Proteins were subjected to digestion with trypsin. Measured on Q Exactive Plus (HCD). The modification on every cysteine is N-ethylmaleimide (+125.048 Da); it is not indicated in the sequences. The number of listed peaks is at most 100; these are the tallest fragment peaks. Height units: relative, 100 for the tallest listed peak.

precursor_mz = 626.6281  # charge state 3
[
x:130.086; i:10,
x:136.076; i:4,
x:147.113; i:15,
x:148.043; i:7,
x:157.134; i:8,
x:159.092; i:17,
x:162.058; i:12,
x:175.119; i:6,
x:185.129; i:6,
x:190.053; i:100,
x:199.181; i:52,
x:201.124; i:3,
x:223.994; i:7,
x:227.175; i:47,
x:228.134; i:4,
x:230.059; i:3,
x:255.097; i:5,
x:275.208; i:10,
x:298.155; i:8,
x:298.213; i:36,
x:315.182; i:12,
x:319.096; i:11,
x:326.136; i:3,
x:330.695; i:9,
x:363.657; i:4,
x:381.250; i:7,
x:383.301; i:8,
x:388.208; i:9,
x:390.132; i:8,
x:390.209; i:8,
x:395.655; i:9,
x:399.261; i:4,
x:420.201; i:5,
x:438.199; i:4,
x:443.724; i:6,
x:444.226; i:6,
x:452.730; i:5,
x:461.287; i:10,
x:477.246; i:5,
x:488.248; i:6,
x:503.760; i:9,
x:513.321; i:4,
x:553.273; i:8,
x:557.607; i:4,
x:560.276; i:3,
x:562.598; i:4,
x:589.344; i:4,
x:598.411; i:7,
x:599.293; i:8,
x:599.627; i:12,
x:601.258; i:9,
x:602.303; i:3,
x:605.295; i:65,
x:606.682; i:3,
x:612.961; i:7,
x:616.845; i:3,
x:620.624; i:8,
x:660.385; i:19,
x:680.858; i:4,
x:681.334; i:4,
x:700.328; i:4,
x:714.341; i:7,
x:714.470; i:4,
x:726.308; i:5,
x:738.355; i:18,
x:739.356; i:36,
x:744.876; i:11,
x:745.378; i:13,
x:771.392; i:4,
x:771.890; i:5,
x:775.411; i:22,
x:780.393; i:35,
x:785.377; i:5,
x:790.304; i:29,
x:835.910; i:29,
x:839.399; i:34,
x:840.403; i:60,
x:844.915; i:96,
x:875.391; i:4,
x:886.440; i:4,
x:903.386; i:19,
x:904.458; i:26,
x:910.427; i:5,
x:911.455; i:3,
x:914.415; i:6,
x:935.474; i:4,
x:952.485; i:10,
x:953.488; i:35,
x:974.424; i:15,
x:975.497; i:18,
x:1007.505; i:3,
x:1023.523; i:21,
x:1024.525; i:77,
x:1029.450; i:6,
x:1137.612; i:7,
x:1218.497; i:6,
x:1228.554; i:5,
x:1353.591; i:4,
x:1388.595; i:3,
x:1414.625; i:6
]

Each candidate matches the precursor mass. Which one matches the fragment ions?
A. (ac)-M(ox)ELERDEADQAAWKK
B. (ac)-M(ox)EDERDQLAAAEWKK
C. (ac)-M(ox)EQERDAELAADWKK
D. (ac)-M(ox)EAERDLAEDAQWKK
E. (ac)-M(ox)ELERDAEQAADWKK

The peptide is (ac)-M(ox)EAERDLAEDAQWKK (D).

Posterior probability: 99%
Assignments: {"b1": 190.053, "y14^2+": 844.915, "precursor-64^3+": 605.295, "y13^2+": 780.393, "y14-18^2+": 835.910, "b6": 790.304, "y7": 904.458, "y6": 775.411, "y5": 660.385, "b7": 903.386, "y8": 975.497, "imm W": 159.092, "y1": 147.113, "b8": 974.424, "y12^2+ 13C": 745.378, "int. WK": 315.182, "a1": 162.058, "y12^2+": 744.876, "b2": 319.096, "y1-17": 130.086, "y3": 461.287, "y2": 275.208, "b6^2+": 395.655, "y5^2+": 330.695, "y6^2+": 388.208, "precursor-18^3+": 620.624, "int. LA-28": 157.134, "b3": 390.132, "b10": 1218.497, "int. LA": 185.129, "y8^2+": 488.248, "y7-18^2+ 13C": 444.226, "y7-18^2+": 443.724, "y7^2+": 452.730, "b6-64": 726.308, "b2-64": 255.097, "b8-64": 910.427, "y13-18^2+ 13C": 771.890, "y4": 589.344, "b12-64": 1353.591, "y7-18": 886.440, "y13-18^2+": 771.392, "a7": 875.391, "y10^2+": 602.303, "b3-64": 326.136}
Likely co-fragmented peptide: ILALTGQYGTGR [z=2] - y1 175.119, b2 227.175, b3 298.213, y4 390.209, y5 553.273, y6 681.334, y7 738.355, y8 839.399, y9 952.485, y10 1023.523